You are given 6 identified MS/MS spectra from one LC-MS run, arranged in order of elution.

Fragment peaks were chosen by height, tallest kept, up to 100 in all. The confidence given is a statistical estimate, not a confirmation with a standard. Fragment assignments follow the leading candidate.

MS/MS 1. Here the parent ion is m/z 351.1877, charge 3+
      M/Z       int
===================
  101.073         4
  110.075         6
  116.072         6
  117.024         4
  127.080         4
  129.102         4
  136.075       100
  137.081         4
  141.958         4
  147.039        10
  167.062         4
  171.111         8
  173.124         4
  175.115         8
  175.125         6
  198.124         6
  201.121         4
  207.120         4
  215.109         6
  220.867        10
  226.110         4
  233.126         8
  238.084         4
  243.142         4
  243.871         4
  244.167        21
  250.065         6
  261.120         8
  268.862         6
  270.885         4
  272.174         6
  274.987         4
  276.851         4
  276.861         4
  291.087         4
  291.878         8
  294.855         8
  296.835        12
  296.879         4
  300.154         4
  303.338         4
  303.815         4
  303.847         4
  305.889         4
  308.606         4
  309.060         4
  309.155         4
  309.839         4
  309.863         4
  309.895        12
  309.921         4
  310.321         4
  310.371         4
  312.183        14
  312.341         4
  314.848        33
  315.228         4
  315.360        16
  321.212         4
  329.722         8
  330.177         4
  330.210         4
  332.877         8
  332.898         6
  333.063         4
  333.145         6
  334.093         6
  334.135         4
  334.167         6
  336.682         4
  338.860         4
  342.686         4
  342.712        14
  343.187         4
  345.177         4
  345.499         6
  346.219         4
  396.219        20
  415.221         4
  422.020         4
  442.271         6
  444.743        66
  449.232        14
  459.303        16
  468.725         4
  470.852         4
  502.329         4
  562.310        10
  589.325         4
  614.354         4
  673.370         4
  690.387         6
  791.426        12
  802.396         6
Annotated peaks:
m/z 101.073: Imm-Q
m/z 136.075: Imm-Y
m/z 137.081: Imm-Y 13C
m/z 175.115: y1+
m/z 233.126: a2+
m/z 261.120: b2+
m/z 296.835: y7+++
m/z 312.183: y2+
m/z 334.167: a3+
m/z 345.177: precursor-H2O+++
m/z 345.499: precursor-NH3+++
m/z 396.219: y6++
m/z 444.743: y7++
m/z 449.232: y3+
m/z 562.310: y4+
m/z 673.370: y5-NH3+
m/z 690.387: y5+
m/z 791.426: y6+
Proposed sequence: YPTQLHHR (95%)
Theoretical neutral mass: 1050.5359 Da | Matched intensity: 41% | Bonds covered: 7 of 7 | Observed mass: 1050.541 Da

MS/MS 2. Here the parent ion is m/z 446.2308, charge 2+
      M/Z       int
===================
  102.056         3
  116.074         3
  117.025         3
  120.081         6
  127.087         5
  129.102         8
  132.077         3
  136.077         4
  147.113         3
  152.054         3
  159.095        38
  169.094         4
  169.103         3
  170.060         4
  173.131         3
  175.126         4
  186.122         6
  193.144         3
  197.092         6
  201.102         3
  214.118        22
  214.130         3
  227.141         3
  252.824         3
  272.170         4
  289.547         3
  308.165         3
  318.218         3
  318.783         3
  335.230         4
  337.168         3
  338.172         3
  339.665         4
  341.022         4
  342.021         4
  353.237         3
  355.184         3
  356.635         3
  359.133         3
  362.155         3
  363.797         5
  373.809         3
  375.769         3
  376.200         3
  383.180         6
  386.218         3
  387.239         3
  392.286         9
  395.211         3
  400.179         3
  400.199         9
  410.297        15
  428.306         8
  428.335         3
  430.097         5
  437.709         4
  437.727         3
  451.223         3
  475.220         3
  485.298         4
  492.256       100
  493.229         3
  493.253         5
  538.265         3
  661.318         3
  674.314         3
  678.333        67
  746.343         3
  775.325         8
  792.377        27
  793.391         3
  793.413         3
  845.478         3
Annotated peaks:
m/z 136.077: Imm-Y
m/z 159.095: Imm-W
m/z 186.122: a2+
m/z 197.092: b2-NH3+
m/z 214.118: b2+
m/z 338.172: y2+
m/z 339.665: y5++
m/z 383.180: b3-NH3+
m/z 395.211: y3+
m/z 400.199: b3+
m/z 437.709: precursor-NH3++
m/z 475.220: y4-NH3+
m/z 492.256: y4+
m/z 493.253: y4+ 13C
m/z 661.318: y5-NH3+
m/z 678.333: y5+
m/z 792.377: y6+
m/z 793.391: y6+ 13C
Proposed sequence: VNWPGYR (95%)
Theoretical neutral mass: 890.4399 Da | Matched intensity: 61% | Bonds covered: 5 of 6 | Observed mass: 890.447 Da

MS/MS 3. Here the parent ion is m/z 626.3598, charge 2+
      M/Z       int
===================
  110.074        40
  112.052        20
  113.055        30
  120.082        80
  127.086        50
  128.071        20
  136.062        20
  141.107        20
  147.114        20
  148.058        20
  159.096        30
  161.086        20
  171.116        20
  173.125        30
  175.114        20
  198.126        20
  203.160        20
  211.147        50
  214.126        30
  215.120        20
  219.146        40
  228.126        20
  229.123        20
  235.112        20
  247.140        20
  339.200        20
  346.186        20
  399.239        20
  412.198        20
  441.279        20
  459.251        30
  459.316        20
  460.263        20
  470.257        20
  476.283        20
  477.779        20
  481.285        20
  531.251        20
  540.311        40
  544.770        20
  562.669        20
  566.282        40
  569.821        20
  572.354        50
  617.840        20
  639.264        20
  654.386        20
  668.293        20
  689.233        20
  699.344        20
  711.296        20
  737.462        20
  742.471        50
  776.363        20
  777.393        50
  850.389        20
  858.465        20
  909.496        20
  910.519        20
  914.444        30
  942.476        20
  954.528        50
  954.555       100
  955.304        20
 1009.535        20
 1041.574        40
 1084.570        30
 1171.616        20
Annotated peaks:
m/z 175.114: y1+
m/z 211.147: b2+
m/z 215.120: y2-NH3+
m/z 346.186: y3+
m/z 459.251: y4+
m/z 477.779: y9++
m/z 569.821: y11++
m/z 572.354: y5+
m/z 617.840: precursor-NH3++
m/z 742.471: y7+
m/z 954.528: y9+
m/z 1041.574: y10+
Proposed sequence: LPSPDGILINGR (95%)
Theoretical neutral mass: 1250.6983 Da | Matched intensity: 21% | Bonds covered: 8 of 11 | Observed mass: 1250.705 Da

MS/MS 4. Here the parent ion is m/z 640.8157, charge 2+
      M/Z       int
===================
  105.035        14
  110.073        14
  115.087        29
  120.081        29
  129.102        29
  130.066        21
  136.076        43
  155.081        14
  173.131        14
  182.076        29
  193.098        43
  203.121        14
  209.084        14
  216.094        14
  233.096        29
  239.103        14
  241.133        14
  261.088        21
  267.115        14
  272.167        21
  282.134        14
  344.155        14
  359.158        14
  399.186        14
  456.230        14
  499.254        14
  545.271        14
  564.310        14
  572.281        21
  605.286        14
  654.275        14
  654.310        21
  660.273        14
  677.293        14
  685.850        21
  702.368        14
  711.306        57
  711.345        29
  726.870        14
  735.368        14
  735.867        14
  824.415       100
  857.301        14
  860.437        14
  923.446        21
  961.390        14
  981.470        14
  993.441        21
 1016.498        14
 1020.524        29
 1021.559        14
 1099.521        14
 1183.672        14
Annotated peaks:
m/z 120.081: Imm-F
m/z 233.096: a2+
m/z 261.088: b2+
m/z 654.310: y6+
m/z 711.306: y7+
m/z 824.415: y8+
m/z 923.446: y9+
m/z 1020.524: y10+
Proposed sequence: EMPVIGGSGMFR (90%)
Theoretical neutral mass: 1279.6053 Da | Matched intensity: 28% | Bonds covered: 5 of 11 | Observed mass: 1279.617 Da

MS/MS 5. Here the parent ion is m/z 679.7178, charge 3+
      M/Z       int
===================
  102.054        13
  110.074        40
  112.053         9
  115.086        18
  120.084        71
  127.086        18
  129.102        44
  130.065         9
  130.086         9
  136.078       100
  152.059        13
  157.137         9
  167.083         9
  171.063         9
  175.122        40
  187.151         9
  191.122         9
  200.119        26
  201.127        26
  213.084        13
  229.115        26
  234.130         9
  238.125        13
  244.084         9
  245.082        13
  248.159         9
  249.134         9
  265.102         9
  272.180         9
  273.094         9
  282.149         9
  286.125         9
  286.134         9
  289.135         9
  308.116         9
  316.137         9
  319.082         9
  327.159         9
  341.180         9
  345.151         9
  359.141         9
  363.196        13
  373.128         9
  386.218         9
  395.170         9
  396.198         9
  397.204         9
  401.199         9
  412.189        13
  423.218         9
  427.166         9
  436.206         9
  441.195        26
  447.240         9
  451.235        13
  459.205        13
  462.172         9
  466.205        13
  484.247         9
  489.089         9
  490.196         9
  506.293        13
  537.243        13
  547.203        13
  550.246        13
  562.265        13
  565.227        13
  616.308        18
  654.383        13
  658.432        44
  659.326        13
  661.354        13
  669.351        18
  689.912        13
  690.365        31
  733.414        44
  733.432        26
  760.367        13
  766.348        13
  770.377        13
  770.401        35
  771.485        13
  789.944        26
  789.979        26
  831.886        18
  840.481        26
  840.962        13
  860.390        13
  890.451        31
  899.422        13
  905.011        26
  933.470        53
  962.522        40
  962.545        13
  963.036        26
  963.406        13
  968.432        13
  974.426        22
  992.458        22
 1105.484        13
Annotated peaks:
m/z 102.054: Imm-E
m/z 110.074: Imm-H
m/z 175.122: y1+
m/z 201.127: a2+
m/z 229.115: b2+
m/z 441.195: b4-H2O+
m/z 459.205: b4+
m/z 654.383: y11++
m/z 658.432: y6+
m/z 659.326: b6+
m/z 689.912: y12++
m/z 690.365: b12++
m/z 733.414: y13++
m/z 771.485: y7+
m/z 789.944: y14++
m/z 840.481: y15++
m/z 905.011: y16++
m/z 962.522: y17++
m/z 963.036: y17++ 13C
Proposed sequence: LDETLSAHRNEIVALLSR (95%)
Theoretical neutral mass: 2036.1015 Da | Matched intensity: 29% | Bonds covered: 10 of 17 | Observed mass: 2036.132 Da

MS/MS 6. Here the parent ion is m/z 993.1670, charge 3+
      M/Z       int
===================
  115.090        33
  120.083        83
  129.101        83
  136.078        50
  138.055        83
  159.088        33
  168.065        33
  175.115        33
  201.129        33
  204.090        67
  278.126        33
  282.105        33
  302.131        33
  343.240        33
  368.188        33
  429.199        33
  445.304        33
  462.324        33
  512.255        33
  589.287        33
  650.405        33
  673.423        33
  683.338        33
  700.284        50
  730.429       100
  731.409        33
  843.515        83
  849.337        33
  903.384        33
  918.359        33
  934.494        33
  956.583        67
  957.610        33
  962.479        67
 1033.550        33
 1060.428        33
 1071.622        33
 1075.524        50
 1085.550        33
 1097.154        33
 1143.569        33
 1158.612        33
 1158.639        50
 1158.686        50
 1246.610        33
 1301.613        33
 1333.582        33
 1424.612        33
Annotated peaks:
m/z 136.078: Imm-Y
m/z 175.115: y1+
m/z 201.129: a2+
m/z 673.423: y6+
m/z 730.429: y7+
m/z 843.515: y8+
m/z 956.583: y9+
m/z 962.479: b8+
m/z 1071.622: y10+
m/z 1075.524: b9+
m/z 1158.639: y11+
m/z 1246.610: b11+
m/z 1301.613: y24-H2O++
Proposed sequence: VEEDGYRIIGNSGDQWSDLLGTNIGLR (90%)
Theoretical neutral mass: 2976.4577 Da | Matched intensity: 33% | Bonds covered: 10 of 26 | Observed mass: 2976.479 Da

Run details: The specimen is from Cannabis sativa. The study asks how cadmium and zinc stress affect bast fibre formation in young hemp hypocotyls, and whether silicon protects against them. Plants were grown as control, silicon alone, cadmium, cadmium plus silicon, zinc, and zinc plus silicon, with 4 biological replicates each. Hypocotyl cell wall proteins were extracted in fractions and analysed by proteomics alongside microscopy. About 50 mg hypocotyl lysed (PreOmics iST), homogenized, sequentially extracted into 3 cell wall protein fractions, Bradford quantified, 50 µg digested (iST); nanoLC (Eksigent NanoLC-425) coupled to TripleTOF 6600+. Sample conditions: material: hypocotyl; treatment: control. Protease: trypsin. Instrument = TripleTOF 6600; fragmentation = CID.